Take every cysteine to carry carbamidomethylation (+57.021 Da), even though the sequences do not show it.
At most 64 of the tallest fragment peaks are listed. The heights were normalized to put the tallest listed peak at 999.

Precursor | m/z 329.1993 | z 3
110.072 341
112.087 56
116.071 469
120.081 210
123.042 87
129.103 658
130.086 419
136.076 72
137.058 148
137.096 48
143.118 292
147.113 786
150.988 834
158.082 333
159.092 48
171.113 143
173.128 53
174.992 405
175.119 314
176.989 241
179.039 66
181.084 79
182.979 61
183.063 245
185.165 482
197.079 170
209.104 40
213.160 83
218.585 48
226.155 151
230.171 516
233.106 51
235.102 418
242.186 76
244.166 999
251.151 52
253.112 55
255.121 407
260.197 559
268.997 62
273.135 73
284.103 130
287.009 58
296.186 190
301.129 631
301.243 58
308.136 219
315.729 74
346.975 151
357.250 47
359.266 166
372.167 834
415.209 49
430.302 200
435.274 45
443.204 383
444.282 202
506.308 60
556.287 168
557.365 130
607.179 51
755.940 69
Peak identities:
mz,ion
110.072,imm. H
129.103,y1-H2O
130.086,y1-NH3
136.076,imm. Y
147.113,y1
242.186,y2-H2O
260.197,y2
273.135,a2
301.129,b2
359.266,y3
372.167,b3
415.209,a4
430.302,y4
443.204,b4
556.287,b5
Best match: YHAALAVLK
Reliability: 99%
Close rivals: none
Elemental formula: C47H76N12O11
Intensity explained: 37%
Protein: Peroxisomal membrane protein 4 (PXMP4, Q9Y6I8)
Protein's organism: Homo sapiens

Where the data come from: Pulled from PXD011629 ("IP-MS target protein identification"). The sample: material: SDS-PAGE gel band of immunoprecipitate; treatment: immunoprecipitation with monoclonal antibody; extract: antibody pull-down, in-gel digest. enzyme=trypsin. Fragmentation method: HCD.